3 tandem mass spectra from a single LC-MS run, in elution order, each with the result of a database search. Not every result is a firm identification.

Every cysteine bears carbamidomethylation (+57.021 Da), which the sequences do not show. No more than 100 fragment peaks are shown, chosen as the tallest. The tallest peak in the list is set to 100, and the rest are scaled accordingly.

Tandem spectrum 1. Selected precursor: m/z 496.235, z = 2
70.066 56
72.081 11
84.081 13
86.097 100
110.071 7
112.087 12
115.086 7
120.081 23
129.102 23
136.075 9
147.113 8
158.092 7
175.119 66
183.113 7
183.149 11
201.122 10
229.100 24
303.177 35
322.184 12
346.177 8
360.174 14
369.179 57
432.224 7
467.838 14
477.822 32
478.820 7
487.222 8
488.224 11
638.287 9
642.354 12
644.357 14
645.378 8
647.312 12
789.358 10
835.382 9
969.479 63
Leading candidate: unassigned

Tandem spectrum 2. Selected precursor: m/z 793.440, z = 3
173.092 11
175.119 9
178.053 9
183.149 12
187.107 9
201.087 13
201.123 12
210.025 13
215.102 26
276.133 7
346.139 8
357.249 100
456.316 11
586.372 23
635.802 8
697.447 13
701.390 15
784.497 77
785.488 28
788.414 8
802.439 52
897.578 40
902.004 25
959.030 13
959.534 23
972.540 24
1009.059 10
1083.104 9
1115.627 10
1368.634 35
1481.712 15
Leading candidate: VDFTLSSERDFALLSLQVPLK
Match confidence: very likely
Modified residues: none; Molecular formula: C109H176N26O33; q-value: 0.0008
Peak annotations: 187.107 a2, 201.123 internal LS, 215.102 b2, 357.249 y3, 456.316 y4, 784.497 y7, 897.578 y8, 902.004 y16++, 1009.059 y18++, 1368.634 b12, 1481.712 b13

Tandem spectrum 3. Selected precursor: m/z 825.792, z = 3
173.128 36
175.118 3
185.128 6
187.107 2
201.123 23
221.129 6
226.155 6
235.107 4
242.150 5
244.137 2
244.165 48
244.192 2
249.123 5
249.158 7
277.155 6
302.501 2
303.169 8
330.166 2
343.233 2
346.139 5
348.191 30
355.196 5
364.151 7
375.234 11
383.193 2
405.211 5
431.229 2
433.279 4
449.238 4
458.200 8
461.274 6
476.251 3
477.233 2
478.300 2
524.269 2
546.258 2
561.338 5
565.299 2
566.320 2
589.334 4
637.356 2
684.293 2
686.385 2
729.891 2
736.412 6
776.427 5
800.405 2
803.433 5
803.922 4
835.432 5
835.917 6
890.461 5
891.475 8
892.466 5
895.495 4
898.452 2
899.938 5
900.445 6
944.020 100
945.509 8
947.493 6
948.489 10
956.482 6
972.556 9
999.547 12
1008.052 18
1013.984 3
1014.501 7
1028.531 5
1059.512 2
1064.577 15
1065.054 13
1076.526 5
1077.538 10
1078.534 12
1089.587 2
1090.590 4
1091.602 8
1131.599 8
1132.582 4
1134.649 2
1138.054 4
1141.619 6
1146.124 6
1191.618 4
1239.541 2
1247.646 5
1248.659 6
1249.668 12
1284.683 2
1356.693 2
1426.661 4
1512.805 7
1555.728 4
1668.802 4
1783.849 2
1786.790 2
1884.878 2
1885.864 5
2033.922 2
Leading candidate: LAYLQPALFSGLAELRELDLSR
Match confidence: very likely
Modified residues: none; Molecular formula: C113H183N29O33; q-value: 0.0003
Peak annotations: 175.118 y1, 185.128 b2, 242.150 internal GLA, 244.137 y2-H2O, 348.191 b3, 375.234 y3, 405.211 internal YLQ, 433.279 a4, 461.274 b4, 476.251 internal AYLQ, 589.334 b5, 686.385 b6, 729.891 y13++, 803.433 y14++, 895.495 y16++, 944.020 y17++, 1008.052 y18++, 1146.124 y20++
Probably mixed in: SLFTDLEAENDVLHCVAFAVPK, charge 3, m/z 825.75; its peaks: 201.123 b2, 244.165 y2, 343.233 y3, 449.238 b4, 561.338 y5, 891.475 y8, 1028.531 y9, 1141.619 y10

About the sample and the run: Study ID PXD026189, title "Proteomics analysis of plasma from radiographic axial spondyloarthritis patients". Species sampled: Homo sapiens. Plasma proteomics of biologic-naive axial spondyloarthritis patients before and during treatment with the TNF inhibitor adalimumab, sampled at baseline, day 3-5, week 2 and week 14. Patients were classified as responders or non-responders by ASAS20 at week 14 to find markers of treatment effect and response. Experimental condition: material: depleted plasma; treatment: adalimumab; clinical group: axial spondyloarthritis, non-responder. The protease here was trypsin. The mass spectrometer used for acquisition was Q Exactive HF.